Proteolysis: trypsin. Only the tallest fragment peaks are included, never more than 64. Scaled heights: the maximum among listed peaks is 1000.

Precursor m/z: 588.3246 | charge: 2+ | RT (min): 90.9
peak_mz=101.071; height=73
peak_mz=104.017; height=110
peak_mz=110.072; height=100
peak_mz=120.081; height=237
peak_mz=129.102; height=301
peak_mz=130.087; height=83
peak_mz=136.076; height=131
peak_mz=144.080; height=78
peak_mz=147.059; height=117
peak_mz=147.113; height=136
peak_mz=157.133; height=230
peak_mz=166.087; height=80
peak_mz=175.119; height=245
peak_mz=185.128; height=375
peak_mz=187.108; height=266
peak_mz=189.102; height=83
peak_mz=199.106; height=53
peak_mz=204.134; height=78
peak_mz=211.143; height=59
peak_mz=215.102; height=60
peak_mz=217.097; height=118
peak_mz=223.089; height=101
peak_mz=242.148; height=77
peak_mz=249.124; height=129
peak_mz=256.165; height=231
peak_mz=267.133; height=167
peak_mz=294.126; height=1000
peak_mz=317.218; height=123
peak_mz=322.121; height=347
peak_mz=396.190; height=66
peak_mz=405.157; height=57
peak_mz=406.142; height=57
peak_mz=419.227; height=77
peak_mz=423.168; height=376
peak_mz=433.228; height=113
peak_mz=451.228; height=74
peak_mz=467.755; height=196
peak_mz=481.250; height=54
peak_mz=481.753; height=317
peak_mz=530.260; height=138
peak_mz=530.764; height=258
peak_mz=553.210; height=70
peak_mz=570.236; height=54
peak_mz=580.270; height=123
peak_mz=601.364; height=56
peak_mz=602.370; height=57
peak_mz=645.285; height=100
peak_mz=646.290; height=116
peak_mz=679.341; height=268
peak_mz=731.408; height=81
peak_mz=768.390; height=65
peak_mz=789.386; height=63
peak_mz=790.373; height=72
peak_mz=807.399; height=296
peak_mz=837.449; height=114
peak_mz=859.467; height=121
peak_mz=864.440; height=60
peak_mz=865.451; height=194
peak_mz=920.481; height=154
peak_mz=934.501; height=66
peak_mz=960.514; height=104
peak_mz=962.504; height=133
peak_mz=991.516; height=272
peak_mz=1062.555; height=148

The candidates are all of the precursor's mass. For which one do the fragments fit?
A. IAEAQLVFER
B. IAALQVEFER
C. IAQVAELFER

The answer is B. The matched b and y ions number 5 for A, 10 for B and 5 for C.

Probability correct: 0.99
Assignments: 185.13 is b2, 807.40 is y6, 991.52 is y8, 679.34 is y5, 175.12 is y1, 120.08 is imm F, 256.17 is b3, 157.13 is a2, 920.48 is y7, 1062.56 is y9, 580.27 is y4, 451.23 is y3, 101.07 is imm Q, 790.37 is y6-17, 789.39 is y6-18